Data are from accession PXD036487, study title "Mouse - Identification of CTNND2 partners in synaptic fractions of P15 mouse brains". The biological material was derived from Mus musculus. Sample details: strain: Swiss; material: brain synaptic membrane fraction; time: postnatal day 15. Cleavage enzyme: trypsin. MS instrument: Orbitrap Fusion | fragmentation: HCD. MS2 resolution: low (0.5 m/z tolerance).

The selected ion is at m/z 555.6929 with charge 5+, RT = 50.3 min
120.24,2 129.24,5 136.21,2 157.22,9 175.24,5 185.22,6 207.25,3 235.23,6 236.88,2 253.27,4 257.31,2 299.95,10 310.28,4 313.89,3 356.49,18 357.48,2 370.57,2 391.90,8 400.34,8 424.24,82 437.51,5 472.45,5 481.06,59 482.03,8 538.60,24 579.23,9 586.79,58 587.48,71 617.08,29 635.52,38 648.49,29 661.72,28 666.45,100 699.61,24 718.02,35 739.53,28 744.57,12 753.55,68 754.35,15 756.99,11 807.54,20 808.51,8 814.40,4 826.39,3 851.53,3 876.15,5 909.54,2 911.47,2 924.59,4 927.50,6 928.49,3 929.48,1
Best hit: LAGRDLLSTPHTN[+0.9840]GAPPDSGFLRPQR
ID confidence: probable, 95%
Mods: deamidation on N13; Mass error: +0.8 ppm; Share of listed intensity explained: 51%; From protein: Myotubularin-related protein 5 (Sbf1, Q6ZPE2); Location: 1298-1323; Precursor neutral mass: 2773.428 Da
Fragment assignments: 753.55 is b15++, 481.06 is y8++, 586.79 is y10++, 635.52 is y11++, 718.02 is b14++, 617.08 is y17+++, 739.53 is b7, 699.61 is y13++, 538.60 is y9++ or y15+++, 807.54 is y15++, 744.57 is b15-H2O++, 756.99 is y14++, 157.22 is a2 or y1-H2O, 400.34 is y3, 927.50 is b9, 185.22 is b2, 437.51 is y7++, 175.24 is y1, 876.15 is y16++, 924.59 is y17++, 826.39 is b8, 313.89 is b6++, 928.49 is b9 isotope